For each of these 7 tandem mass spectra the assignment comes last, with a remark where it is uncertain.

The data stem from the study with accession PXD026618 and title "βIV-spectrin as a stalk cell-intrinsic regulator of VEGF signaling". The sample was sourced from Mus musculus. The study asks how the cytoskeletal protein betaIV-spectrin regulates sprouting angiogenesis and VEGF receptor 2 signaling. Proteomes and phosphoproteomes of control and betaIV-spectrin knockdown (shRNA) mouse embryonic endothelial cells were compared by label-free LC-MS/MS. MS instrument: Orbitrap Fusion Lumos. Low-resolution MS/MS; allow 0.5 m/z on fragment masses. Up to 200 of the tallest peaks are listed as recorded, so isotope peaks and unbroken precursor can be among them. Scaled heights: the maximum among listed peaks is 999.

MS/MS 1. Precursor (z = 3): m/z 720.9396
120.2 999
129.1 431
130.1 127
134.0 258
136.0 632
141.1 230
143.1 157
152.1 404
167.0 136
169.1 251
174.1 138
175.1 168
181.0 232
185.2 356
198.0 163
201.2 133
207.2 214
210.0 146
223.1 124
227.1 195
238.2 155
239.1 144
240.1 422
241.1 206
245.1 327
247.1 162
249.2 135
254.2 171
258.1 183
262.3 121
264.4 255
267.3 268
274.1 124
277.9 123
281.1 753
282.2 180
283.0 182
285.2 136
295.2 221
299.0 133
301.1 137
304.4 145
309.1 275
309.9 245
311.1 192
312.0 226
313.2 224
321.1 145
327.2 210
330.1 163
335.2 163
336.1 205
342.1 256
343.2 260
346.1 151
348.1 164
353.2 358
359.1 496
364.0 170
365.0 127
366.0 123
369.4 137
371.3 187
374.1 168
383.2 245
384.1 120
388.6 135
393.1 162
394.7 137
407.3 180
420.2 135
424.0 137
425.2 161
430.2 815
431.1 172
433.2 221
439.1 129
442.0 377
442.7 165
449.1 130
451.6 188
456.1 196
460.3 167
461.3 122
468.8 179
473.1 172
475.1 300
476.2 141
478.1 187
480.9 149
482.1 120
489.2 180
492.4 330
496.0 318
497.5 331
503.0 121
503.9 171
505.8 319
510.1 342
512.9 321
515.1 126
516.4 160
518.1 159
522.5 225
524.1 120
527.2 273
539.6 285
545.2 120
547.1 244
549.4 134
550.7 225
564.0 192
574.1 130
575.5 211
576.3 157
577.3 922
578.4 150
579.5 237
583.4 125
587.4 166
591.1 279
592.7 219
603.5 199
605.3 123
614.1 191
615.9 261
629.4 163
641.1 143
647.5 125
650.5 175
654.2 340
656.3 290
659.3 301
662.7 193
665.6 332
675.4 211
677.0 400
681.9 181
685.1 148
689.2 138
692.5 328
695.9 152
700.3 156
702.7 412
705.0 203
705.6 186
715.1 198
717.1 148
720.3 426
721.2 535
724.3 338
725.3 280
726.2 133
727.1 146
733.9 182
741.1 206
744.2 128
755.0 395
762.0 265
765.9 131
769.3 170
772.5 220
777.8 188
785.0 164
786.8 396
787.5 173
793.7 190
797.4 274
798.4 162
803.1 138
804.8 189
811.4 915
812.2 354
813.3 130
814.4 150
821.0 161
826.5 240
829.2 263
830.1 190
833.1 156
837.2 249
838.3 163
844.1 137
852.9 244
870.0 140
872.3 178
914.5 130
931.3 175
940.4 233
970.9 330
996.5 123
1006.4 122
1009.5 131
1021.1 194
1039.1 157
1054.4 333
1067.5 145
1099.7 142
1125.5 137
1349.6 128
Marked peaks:
ion	m/z
y1+	175.1
y3+	359.1
y4+	430.2
y5+	577.3
y6+	724.3
y7+	811.4
y8+	940.4
y9+	1054.4
y10+	1125.5
y12+	1349.6
b2+	283.0
b6+	715.1
y3-NH3+	342.1
b4-H3PO4+	353.2
b16-H3PO4++	852.9
immonium F	120.2
y4+ iso1	431.1
y5+ iso1	578.4
Plausible peptides:
1. TT(ph)PAPS(ph)PGS(ph)ANESFFAPSR (75%)
2. T(ph)TPAPS(ph)PGS(ph)ANESFFAPSR (20%)
Positional isomers that this scan does not fully resolve.

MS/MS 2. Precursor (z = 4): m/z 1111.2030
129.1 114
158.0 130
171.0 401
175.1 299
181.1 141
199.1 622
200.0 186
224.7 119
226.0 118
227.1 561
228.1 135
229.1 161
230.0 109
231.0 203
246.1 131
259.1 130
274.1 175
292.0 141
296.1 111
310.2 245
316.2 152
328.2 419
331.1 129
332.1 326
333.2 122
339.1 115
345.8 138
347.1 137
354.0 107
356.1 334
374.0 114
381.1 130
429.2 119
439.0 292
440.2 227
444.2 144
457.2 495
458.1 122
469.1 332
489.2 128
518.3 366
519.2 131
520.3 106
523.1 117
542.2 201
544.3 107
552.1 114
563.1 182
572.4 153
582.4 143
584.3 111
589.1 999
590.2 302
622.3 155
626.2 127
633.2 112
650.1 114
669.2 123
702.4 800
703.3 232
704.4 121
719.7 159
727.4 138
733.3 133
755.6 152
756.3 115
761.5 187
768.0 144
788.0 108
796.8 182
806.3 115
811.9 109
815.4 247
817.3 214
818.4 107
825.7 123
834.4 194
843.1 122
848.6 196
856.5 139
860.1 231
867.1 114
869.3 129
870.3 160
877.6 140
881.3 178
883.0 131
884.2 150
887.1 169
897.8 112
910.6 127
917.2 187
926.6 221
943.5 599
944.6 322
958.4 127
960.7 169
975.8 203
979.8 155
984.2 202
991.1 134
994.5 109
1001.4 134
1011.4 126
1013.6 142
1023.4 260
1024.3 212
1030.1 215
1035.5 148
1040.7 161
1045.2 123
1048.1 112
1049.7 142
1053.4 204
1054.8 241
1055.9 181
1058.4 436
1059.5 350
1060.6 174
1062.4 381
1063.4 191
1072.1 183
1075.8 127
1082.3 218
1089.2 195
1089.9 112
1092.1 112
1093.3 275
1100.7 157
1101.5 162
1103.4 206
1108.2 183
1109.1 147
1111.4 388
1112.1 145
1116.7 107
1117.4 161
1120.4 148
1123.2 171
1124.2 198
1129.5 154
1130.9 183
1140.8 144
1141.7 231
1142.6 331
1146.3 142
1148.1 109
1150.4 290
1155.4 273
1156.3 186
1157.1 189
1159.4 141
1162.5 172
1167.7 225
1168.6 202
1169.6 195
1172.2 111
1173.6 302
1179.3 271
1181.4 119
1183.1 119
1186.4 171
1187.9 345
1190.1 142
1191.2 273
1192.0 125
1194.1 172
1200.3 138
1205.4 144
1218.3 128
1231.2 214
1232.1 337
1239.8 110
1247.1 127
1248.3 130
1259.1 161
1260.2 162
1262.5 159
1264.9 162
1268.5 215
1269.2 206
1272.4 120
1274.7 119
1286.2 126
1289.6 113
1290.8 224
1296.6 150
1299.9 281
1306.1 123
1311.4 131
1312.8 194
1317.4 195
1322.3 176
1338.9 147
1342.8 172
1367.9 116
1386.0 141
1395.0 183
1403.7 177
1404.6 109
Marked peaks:
ion	m/z
y1+	175.1
y2+	246.1
y5+	518.3
y6+	589.1
y7+	702.4
y8+	815.4
y9+	943.5
y10+	1058.4
y11+	1173.6
y13+	1403.7
b2+	199.1
b3+	328.2
b4+	457.2
b9+	1082.3
b20++	1272.4
b2-H2O+	181.1
b8-H3PO4+	869.3
a2+	171.0
b18-H3PO4++ or y19-H3PO4++	1062.4
b4+ iso1	458.1
y5+ iso1	519.2
y6+ iso1	590.2
y7+ iso1	703.3
y9+ iso1	944.6
y10+ iso1	1059.5
y13+ iso1	1404.6
Plausible peptides:
1. TPEELDDS(ph)DFETEDFDVRS(ph)RTS(ph)VQTEDDQLIAGQSAR (15%)
2. TPEELDDS(ph)DFETEDFDVRSRTS(ph)VQT(ph)EDDQLIAGQSAR (15%)
3. TPEELDDS(ph)DFETEDFDVRSRT(ph)S(ph)VQTEDDQLIAGQSAR (10%)
4. TPEELDDS(ph)DFETEDFDVRS(ph)RTSVQT(ph)EDDQLIAGQSAR (10%)
Positional isomers that this scan does not fully resolve.

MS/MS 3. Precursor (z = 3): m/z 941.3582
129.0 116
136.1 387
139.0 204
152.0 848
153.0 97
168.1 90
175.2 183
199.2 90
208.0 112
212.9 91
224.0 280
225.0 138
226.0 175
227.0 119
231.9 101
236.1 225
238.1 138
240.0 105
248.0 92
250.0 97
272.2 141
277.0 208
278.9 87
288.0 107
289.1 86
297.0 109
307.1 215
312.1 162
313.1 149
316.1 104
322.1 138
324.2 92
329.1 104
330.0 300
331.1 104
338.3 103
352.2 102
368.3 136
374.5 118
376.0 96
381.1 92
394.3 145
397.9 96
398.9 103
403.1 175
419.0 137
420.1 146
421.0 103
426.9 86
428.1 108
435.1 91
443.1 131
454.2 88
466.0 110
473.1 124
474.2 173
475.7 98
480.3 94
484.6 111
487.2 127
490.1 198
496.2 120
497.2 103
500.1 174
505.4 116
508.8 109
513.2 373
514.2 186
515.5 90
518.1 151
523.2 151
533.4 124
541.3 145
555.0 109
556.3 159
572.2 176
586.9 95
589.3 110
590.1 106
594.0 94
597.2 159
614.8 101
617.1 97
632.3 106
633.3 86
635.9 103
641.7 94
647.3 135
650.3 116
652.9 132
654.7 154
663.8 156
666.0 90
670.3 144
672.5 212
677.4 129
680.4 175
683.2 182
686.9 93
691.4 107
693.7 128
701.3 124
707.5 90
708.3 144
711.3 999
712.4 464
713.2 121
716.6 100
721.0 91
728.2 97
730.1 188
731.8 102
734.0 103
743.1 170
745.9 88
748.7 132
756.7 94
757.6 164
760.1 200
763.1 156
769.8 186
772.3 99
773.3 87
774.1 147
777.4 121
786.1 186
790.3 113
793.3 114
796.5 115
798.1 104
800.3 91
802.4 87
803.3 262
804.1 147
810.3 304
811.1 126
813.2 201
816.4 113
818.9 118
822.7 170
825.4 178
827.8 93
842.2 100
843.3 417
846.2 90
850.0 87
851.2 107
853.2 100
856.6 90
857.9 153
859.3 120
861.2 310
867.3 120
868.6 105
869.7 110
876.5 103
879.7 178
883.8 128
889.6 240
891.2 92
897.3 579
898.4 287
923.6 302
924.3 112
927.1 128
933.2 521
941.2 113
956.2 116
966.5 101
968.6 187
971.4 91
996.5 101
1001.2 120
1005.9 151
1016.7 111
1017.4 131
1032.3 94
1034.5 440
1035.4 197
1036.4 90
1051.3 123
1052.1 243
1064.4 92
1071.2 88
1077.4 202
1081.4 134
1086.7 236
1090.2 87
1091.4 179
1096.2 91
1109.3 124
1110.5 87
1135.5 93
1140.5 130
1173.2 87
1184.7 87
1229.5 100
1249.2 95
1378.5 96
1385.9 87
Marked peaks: nothing assigned
Plausible peptides: unknown

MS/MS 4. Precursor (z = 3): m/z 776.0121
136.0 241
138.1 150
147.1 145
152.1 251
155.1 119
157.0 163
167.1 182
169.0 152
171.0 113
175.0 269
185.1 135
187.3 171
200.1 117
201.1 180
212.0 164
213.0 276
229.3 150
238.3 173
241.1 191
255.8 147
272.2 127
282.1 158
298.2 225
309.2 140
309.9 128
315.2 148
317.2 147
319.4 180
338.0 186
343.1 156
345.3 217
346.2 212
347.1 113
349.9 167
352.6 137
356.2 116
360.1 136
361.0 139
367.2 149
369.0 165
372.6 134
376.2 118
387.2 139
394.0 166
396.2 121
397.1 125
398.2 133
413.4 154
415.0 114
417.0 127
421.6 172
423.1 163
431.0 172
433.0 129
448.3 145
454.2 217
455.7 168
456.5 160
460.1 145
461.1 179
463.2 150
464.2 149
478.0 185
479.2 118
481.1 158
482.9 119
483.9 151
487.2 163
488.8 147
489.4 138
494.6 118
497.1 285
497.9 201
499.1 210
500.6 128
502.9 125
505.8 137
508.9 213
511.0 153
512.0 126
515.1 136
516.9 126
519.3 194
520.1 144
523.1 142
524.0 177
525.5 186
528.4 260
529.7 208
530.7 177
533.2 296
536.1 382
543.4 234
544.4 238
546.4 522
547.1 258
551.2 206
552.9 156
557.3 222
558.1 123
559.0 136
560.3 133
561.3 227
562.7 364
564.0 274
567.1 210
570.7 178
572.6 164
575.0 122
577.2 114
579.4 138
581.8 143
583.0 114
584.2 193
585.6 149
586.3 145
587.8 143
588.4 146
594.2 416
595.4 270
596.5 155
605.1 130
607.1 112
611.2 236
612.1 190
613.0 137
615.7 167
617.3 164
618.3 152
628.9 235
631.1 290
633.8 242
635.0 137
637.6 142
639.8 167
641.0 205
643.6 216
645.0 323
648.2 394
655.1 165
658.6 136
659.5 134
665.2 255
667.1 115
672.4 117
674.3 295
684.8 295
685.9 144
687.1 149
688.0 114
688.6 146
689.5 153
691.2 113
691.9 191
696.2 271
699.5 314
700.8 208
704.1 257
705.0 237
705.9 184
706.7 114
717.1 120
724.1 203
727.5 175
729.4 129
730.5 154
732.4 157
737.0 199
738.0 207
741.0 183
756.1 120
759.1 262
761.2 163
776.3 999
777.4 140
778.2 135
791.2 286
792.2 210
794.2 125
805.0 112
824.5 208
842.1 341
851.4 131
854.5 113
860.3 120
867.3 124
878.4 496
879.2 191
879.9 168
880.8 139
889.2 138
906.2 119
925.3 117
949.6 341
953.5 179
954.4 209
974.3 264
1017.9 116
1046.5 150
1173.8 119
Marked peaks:
ion	m/z
y1+	175.0
y3+	345.3
y5+	489.4
y6+	546.4
y7+	617.3
y9+	791.2
y10+	878.4
y11+	949.6
y12+	1046.5
y12++	524.0
y16++	667.1
b3+	396.2
b13++	641.0
b14++	689.5
a2+	201.1
y10+ iso1	879.2
Plausible peptides:
1. EVS(ph)PDPSTTGAASPASSSAGGSVAR (40%)
2. EVSPDPSTTGAAS(ph)PASSSAGGSVAR (30%)
3. EVSPDPS(ph)TTGAASPASSSAGGSVAR (10%)
4. EVSPDPST(ph)TGAASPASSSAGGSVAR (5%)
Positional isomers that this scan does not fully resolve.

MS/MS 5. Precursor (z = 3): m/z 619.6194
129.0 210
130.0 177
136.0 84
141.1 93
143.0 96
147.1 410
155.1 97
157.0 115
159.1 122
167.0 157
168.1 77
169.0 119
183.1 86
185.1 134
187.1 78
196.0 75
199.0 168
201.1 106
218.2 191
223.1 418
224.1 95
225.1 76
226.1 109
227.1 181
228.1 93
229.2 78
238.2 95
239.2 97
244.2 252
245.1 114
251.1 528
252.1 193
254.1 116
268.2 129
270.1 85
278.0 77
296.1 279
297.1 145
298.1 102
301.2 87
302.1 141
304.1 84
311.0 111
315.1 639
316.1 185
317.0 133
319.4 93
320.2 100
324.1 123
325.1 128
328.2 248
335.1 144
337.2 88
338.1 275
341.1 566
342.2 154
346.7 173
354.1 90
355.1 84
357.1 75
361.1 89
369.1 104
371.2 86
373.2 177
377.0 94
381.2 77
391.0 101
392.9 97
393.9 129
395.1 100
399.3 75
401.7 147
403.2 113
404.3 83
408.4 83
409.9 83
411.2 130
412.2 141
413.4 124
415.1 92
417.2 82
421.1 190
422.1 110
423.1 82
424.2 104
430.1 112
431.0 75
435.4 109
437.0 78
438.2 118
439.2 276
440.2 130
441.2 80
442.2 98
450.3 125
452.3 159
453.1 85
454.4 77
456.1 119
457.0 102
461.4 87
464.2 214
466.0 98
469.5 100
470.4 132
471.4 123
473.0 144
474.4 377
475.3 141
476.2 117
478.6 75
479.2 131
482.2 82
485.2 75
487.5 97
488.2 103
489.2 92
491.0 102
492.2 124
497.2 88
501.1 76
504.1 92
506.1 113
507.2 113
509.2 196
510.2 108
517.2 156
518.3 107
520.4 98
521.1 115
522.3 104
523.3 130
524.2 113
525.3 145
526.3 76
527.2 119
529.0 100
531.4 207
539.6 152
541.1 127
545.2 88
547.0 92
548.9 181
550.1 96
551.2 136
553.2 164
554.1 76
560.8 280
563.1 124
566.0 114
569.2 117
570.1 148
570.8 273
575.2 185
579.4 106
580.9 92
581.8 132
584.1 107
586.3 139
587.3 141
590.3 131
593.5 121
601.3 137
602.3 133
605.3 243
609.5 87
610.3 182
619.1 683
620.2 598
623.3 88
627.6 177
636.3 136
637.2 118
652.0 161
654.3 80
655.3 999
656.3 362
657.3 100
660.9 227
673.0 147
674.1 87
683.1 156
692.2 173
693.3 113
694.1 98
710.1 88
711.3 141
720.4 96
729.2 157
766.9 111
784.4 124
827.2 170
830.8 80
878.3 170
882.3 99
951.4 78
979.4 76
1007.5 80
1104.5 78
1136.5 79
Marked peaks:
ion	m/z
y1+	147.1
y3+	315.1
y4+	430.1
y6+	655.3
y7+	784.4
b2+	251.1
b3+	338.1
b4+	439.2
b6+	623.3
y11-H3PO4+	1136.5
b6-H2O+	605.3
b11-H3PO4+	1104.5
a2+	223.1
y6+ iso1	656.3
Plausible peptides:
1. HLSTPSSVS(ph)PEPQDPAK (80%)
2. HLSTPSS(ph)VSPEPQDPAK (10%)
Positional isomers that this scan does not fully resolve.

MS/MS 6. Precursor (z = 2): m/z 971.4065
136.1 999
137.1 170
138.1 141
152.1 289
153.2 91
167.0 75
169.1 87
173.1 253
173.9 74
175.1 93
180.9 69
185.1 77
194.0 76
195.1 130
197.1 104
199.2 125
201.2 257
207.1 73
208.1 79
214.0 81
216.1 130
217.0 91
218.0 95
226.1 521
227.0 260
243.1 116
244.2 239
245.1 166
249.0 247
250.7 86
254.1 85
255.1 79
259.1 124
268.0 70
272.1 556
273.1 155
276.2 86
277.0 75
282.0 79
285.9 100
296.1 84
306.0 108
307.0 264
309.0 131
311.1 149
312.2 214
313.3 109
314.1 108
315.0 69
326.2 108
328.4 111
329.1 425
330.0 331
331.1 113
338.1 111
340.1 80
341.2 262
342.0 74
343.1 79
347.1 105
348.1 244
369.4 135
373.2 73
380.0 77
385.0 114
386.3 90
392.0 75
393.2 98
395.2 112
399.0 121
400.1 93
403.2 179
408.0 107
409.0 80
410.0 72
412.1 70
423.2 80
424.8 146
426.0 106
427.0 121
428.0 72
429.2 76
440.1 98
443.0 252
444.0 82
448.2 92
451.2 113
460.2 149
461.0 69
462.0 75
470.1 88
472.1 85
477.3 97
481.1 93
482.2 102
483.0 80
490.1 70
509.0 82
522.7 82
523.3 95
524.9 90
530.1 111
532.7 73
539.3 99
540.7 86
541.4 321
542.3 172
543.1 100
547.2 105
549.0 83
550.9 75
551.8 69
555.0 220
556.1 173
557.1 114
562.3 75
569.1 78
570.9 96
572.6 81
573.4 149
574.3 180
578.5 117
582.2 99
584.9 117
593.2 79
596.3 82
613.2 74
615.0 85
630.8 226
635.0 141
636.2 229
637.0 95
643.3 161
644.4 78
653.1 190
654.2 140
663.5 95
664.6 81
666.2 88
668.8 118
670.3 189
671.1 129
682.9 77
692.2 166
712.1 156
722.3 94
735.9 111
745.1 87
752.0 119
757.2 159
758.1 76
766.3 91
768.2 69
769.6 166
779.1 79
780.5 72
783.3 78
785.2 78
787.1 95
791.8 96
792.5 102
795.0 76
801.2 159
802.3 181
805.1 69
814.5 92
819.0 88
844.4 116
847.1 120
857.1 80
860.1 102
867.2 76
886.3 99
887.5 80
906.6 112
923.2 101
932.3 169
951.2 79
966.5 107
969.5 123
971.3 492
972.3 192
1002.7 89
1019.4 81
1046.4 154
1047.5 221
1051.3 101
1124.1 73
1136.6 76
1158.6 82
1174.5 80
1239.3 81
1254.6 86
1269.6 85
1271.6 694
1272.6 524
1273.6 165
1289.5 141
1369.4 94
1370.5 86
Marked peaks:
ion	m/z
y1+	175.1
y2+	272.1
y6+	768.2
y11+	1369.4
b2+	201.2
b5+	573.4
y3-H3PO4+	341.2
y5-H3PO4+	541.4
y11-H3PO4+	1271.6
b3-H2O+	312.2
b7-H2O+	780.5
a2+	173.1
b6+ or y6-H3PO4+	670.3
b10+ or y10-H3PO4+	1174.5
y11+ iso1	1370.5
Plausible peptides:
1. SLENEPQNMMESLS(ph)PR (95%)
Calculated monoisotopic mass: 1940.8009 Da

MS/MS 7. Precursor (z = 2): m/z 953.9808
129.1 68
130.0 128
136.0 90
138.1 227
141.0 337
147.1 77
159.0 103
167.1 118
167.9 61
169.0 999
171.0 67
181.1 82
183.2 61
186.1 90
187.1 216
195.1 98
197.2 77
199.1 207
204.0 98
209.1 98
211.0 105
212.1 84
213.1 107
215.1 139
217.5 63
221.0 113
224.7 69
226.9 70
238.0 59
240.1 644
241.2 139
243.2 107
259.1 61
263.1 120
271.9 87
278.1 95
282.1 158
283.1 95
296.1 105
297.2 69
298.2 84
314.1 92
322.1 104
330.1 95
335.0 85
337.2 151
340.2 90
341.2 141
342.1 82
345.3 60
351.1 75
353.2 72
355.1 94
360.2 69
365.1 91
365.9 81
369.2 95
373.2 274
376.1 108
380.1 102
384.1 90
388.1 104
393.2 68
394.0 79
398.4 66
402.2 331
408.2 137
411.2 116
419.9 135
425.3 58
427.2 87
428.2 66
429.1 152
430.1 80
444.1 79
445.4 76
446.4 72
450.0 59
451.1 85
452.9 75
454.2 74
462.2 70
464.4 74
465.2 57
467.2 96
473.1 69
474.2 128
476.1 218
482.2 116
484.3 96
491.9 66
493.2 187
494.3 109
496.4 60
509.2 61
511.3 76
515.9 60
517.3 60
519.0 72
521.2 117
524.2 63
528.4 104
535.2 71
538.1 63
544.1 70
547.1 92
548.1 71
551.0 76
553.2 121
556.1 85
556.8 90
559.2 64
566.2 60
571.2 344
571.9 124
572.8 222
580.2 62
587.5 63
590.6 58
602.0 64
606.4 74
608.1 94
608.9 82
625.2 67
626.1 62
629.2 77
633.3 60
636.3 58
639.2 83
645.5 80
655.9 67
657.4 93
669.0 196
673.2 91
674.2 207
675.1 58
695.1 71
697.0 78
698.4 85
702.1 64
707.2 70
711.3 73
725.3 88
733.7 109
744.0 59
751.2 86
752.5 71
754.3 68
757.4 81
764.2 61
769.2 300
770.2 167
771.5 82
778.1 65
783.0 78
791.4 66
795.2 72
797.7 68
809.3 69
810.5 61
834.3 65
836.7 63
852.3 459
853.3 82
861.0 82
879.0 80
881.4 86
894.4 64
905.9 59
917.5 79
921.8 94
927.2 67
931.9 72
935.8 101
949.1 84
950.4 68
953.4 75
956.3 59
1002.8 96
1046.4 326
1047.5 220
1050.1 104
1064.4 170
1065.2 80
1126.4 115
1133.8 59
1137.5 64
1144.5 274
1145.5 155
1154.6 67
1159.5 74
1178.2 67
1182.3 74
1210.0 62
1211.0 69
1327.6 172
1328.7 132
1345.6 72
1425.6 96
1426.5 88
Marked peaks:
ion	m/z
y1+	147.1
y3+	373.2
y4+	474.2
y5+	571.2
y7+	769.2
y8+	950.4
y10+	1144.5
y10++	572.8
y13+	1425.6
b2+	243.2
b3+	340.2
b4+	411.2
b5+	482.2
y1-H2O+	129.1
y1-NH3+	130.0
y2-NH3+	259.1
y5-H2O+	553.2
y8-H3PO4+	852.3
y10-H3PO4+	1046.4
y11-H3PO4+	1159.5
y13-H3PO4+	1327.6
b3-H2O+	322.1
b4-H2O+	393.2
b12-H3PO4+	1137.5
a2+	215.1
y7+ iso1	770.2
y8-H3PO4+ iso1	853.3
y10+ iso1	1145.5
y13+ iso1	1426.5
Plausible peptides:
1. EIPAAPALPPT(ph)PTPTPEK (65%)
2. EIPAAPALPPTPT(ph)PTPEK (35%)
Positional isomers that this scan does not fully resolve.